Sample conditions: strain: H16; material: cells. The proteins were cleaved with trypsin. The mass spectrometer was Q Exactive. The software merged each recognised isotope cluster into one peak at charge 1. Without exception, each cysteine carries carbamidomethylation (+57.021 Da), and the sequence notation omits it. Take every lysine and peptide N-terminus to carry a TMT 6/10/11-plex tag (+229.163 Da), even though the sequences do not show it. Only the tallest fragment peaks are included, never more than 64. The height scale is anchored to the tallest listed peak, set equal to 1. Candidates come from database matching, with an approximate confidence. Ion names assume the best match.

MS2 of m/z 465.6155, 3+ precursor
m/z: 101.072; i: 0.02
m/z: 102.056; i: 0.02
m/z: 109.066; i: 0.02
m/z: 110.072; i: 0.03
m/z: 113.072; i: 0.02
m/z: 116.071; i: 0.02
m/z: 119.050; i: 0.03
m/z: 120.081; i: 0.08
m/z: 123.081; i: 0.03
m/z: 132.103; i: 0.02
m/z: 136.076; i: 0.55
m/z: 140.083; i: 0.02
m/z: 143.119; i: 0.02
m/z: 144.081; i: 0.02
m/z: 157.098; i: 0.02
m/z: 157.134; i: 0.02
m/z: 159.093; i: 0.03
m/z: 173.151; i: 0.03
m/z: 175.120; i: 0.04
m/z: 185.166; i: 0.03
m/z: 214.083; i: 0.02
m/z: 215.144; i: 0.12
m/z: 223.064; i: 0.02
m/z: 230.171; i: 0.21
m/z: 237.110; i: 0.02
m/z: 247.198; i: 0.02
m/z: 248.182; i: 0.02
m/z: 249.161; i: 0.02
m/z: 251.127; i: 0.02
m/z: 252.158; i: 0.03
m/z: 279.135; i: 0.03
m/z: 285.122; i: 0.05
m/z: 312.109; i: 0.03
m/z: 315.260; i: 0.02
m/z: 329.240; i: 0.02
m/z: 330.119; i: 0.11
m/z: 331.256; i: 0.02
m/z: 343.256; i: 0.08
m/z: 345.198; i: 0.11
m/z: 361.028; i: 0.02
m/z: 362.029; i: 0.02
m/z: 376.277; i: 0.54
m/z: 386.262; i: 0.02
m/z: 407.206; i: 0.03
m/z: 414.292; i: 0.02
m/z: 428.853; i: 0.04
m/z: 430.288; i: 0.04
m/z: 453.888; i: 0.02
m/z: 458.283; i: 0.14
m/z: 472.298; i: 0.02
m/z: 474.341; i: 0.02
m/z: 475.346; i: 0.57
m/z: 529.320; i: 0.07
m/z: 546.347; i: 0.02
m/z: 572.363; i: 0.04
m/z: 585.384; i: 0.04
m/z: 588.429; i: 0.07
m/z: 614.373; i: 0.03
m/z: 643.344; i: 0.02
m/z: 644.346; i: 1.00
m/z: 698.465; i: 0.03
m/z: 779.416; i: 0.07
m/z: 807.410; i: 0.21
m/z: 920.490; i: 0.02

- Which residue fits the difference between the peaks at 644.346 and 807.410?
  The residue mass of tyrosine (Y) is 163.063, which matches the gap of 163.064.

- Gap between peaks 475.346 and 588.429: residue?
  They sit 113.083 apart, and that matches leucine or isoleucine (L/I) (residue mass 113.084).

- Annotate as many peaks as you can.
  136.076: imm Y | 230.171: cleaved tag | 345.198: b1 | 376.277: y1 | 430.288: a2 | 458.283: b2 | 475.346: y2 | 529.320: b3 | 588.429: y3 | 644.346: b4 | 779.416: a5 | 807.410: b5 | 920.490: b6

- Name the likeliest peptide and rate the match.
  DLADYLVK
How sure: 99%

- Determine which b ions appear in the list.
  b1, b2, b3, b4, b5 and b6.

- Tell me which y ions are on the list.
  y1, y2 and y3.